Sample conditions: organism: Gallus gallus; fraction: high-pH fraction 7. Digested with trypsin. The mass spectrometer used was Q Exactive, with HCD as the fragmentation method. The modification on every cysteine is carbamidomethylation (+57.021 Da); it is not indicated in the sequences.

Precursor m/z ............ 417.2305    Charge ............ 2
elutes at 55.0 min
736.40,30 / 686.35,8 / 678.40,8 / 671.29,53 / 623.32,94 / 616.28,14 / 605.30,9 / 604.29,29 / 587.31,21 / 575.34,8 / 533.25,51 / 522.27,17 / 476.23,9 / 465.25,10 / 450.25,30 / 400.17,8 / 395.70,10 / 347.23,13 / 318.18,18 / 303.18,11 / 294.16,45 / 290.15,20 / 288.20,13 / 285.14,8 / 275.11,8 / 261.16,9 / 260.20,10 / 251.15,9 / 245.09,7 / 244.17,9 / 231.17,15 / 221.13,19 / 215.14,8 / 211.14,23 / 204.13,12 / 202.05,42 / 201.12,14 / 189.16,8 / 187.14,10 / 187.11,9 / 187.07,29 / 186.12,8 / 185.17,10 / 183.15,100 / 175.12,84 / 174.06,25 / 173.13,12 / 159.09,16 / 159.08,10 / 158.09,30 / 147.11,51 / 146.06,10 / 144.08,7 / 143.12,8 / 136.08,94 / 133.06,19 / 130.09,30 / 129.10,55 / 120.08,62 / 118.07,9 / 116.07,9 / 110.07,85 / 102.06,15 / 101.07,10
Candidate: PITGFGGGK
Match confidence: almost certain, 99%
Alternative assignments: n/a
Chemical formula: C38H60N10O11; Calculated monoisotopic mass: 832.4443 Da; Matched intensity: 35%; Backbone bonds with an ion: 8 of 8; Measured neutral mass: 832.446 Da
Ion assignments: 120.08 = Imm-F | 129.10 = y1-18 | 130.09 = y1-17 | 147.11 = y1 | 183.15 = a2 | 186.12 = y2-18 | 187.11 = y2-17 | 204.13 = y2 | 211.14 = b2 | 261.16 = y3 | 318.18 = y4 | 465.25 = y5 | 522.27 = y6 | 605.30 = y7-18 | 623.32 = y7 | 736.40 = y8